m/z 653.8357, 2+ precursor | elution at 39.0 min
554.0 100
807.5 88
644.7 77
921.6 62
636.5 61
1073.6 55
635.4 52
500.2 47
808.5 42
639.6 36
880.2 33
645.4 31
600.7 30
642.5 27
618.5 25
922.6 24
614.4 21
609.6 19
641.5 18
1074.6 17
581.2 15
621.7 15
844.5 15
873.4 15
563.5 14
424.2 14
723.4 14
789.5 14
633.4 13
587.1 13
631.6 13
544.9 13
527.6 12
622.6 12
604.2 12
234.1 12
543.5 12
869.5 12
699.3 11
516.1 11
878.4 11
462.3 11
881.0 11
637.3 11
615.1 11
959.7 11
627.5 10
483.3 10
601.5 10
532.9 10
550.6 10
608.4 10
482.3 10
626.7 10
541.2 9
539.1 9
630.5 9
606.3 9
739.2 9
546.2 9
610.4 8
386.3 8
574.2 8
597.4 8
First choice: AEGKNPFTLDSK
Estimated confidence: near certain, 99%
Calculated mass: 1305.6565 Da
Mass error: +0.3 ppm
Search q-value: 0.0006
Order not fixed by the main ion series: G3-K4, L9-D10, S11-K12
Peaks accounted for:
- 554.0: y10++
- 807.5: y7
- 644.7: prec-H2O++
- 921.6: y8
- 1073.6: b10
- 500.2: b5
- 808.5: y7 13C
- 618.5: y11++
- 922.6: y8 13C
- 1074.6: b10 13C
- 563.5: y5
- 789.5: y7-H2O
- 234.1: y2
- 462.3: y4
- 483.3: b5-NH3
- 482.3: b5-H2O
- 386.3: b4
- 597.4: b6

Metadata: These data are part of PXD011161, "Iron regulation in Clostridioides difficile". In terms of species, the sample is from Clostridioides difficile 050-P50-2011. Sample details: material: cells (cytoplasmic proteome); genotype: wild type; treatment: low iron; dose: 0.2 µM iron; time: exponential growth phase; medium: Clostridium difficile minimal medium (CDMM). Proteins were proteolysed with trypsin. Spectra were recorded on LTQ Orbitrap Elite using CID fragmentation. Fragment tolerance: 0.5 m/z.